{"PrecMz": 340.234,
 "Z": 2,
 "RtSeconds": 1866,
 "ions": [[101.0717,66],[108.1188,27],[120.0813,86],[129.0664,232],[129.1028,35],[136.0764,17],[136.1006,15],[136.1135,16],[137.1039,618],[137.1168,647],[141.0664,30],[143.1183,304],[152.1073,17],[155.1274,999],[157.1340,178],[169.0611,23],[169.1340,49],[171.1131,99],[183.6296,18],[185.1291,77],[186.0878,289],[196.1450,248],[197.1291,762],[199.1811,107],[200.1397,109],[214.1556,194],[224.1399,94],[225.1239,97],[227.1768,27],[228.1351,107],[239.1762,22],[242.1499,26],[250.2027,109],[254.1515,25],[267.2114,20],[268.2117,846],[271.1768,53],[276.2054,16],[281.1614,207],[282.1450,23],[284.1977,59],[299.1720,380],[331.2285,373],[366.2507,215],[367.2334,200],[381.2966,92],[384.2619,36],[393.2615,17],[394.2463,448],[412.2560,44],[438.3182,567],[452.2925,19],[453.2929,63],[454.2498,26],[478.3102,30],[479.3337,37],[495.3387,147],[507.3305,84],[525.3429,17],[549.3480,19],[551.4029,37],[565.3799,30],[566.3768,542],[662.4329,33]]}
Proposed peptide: ALGGLLK(+8.01)
Probability correct: 30%
Competing matches: ALGGILK(+8.01) (30%); AIGGIIK(+8.01) (30%)
Labelled peaks under the best match: y1+ at 155.1274 | y2+ at 268.2117 | y1-H2O+ at 137.1168 | y4+ at 438.3182 | b5-H2O+ at 394.2463 | b4+ at 299.1720 | precursor-H2O++ at 331.2285 | internal-LG-CO at 143.1183 | b4-H2O+ at 281.1614 | a3+ at 214.1556 | a2+ at 157.1340 | y5+ at 495.3387 | y2-H2O+ at 250.2027 | internal-LL-CO at 199.1811 | internal-LGG at 228.1351 | internal-LG at 171.1131 | b3-H2O+ at 224.1399 | y3+ at 381.2966 | b6-H2O+ at 507.3305 | b2+ at 185.1291 | internal-GLL at 284.1977 | a4+ at 271.1768 | b5+ at 412.2560 | a5+ at 384.2619 | y5-NH3+ at 478.3102 | internal-LL at 227.1768 | b3+ at 242.1499 | b6+ at 525.3429

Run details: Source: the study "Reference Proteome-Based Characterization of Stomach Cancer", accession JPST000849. The biological source of the sample is Homo sapiens. Experimental condition: strain: MKN-74; material: cells; health: stomach cancer; fraction: fraction 7. Proteins were cut into peptides with trypsin. Run on Q Exactive, fragmented with HCD.